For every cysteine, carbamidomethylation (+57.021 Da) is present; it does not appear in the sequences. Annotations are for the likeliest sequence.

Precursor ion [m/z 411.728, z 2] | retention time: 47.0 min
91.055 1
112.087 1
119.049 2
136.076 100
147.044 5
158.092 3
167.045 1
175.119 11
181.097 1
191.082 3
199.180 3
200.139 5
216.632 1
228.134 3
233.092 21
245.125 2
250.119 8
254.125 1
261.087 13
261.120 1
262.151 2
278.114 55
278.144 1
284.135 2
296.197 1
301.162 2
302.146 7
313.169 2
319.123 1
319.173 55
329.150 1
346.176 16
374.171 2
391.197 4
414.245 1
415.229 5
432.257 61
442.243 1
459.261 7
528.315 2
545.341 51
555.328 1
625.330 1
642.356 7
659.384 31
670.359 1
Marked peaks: 112.087 imm R-NH3, 136.076 imm Y, 158.092 y1-NH3+, 175.119 y1+, 200.139 internal-NI-CO, 216.632 y4++, 228.134 internal-NI, 245.125 y2-NH3+, 250.119 a2+, 261.087 b2-NH3+, 262.151 y2+, 278.114 b2+, 301.162 y3-H2O+, 302.146 y3-NH3+, 319.173 y3+, 374.171 b3-NH3+, 391.197 b3+, 414.245 y4-H2O+, 415.229 y4-NH3+, 432.257 y4+, 528.315 y5-NH3+, 545.341 y5+, 642.356 y6-NH3+, 659.384 y6+
Putative peptide: YNIIGSR
Probability: 99%
Mods: none; Matched intensity: 85%; Bonds covered: 6 of 6; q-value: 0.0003

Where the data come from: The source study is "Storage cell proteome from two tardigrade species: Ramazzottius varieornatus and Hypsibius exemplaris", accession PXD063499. Species in the dataset: Ramazzottius varieornatus and Hypsibius exemplaris. Sample conditions: material: storage cells; treatment: starved 48 h. The digestion used trypsin. Acquired on Orbitrap Exploris 480 with HCD.